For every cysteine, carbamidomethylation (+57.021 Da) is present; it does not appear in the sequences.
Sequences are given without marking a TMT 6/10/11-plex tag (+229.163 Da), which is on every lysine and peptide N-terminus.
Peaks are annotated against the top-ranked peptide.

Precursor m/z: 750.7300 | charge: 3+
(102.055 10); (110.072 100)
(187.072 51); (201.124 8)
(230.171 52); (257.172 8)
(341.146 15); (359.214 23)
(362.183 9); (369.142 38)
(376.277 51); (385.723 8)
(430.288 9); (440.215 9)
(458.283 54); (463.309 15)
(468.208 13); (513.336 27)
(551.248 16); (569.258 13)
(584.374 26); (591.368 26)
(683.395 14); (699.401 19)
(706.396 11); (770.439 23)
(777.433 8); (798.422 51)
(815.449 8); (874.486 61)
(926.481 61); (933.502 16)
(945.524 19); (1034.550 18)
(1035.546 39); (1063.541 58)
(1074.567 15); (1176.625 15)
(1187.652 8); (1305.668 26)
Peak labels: 376.277 -> y1 +K, 463.309 -> y2 +S, 591.368 -> y3 +Q, 706.396 -> y4 +D, 777.433 -> y5 +A, 874.486 -> y6 +P, 945.524 -> y7 +A, 1074.567 -> y8 +E, 1187.652 -> y9 +L, 359.214 -> b1 +E, 458.283 -> b2 +V, 683.395 -> b4 +PQ, 798.422 -> b5 +D, 926.481 -> b6 +Q, 1063.541 -> b7 +H, 1176.625 -> b8 +L, 1305.668 -> b9 +E, 430.288 -> a2, 1035.546 -> a7, 187.072 -> int(AD), 341.146 -> int(PQD), 440.215 -> int(VPQD), 102.055 -> E immonium, 110.072 -> H immonium, 230.171 -> cleaved tag
Match: EVPQDQHLEAPADQSK
Reliability: secure, 99%
Modifications: only the fixed ones; Calculated monoisotopic mass: 2249.1694 Da; Precursor error: -0.5 ppm; Share of listed intensity explained: 76%; Backbone bonds with an ion: 14 of 15; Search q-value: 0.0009; Source protein: Small ribosomal subunit protein mS23 (MRPS23, Q9Y3D9); Position in protein: 170-185; Taxon: Homo sapiens; Measured neutral mass: 2249.168 Da; Order taken from the database: P3-Q4

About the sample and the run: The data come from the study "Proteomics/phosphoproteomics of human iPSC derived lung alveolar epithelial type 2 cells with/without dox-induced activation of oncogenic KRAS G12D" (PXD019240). The sample was obtained from Homo sapiens. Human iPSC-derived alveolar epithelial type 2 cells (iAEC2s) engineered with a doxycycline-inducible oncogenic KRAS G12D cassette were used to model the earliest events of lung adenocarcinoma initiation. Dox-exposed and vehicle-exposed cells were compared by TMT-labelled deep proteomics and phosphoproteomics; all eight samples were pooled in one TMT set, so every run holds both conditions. The sample: strain: iPSC line with NKX2-1 GFP and SFTPC tdTomato reporters; material: iPSC-derived alveolar epithelial type 2 cells; genotype: doxycycline-inducible KRAS G12D in AAVS1; extract: whole proteome; tmt mix: doxycycline vs vehicle. Proteins were digested with trypsin. MS used: Q Exactive HF-X. These are deconvoluted peaks, so an ion of higher charge, the precursor included, can appear at its 1+ m/z.